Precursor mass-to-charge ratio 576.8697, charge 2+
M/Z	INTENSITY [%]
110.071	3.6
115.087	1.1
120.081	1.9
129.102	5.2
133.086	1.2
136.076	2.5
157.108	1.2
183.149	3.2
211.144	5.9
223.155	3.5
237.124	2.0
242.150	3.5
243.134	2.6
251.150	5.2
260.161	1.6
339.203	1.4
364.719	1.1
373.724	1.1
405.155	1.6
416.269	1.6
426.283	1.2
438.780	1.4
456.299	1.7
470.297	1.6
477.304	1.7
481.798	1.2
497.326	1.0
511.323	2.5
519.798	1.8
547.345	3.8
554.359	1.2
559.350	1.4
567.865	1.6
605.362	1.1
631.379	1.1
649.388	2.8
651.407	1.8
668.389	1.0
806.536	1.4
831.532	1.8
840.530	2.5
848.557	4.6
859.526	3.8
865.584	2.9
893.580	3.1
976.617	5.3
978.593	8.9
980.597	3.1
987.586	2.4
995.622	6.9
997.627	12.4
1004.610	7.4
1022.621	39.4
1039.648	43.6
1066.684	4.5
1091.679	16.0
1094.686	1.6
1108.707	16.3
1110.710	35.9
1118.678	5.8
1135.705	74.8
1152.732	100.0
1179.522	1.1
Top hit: RRRLTPLQL 90%
Bond coverage: 4 of 8 | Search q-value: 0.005 | Protein's organism: Homo sapiens | Order not shown by the fragments: R3-T5, P6-L7
Peak assignments: y2-H2O (242.150); y2-NH3 (243.134); y2 (260.161); b7-NH3^2 (438.780); y4 (470.297); b8^2 (511.323); prec-H2O^2 (567.865); y7 (840.530); a7 (865.584); b7 (893.580); b8-NH3 (1004.610); prec (1152.732)

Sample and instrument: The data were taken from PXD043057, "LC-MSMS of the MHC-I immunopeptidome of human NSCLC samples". The sample was obtained from Homo sapiens. The sample: material: lung tumor tissue; clinical group: non-small cell lung carcinoma; extract: MHC class I immunoprecipitation (W6/32), eluted peptides. Take into account that no protease digestion was applied to these peptides. Run on orbitrap.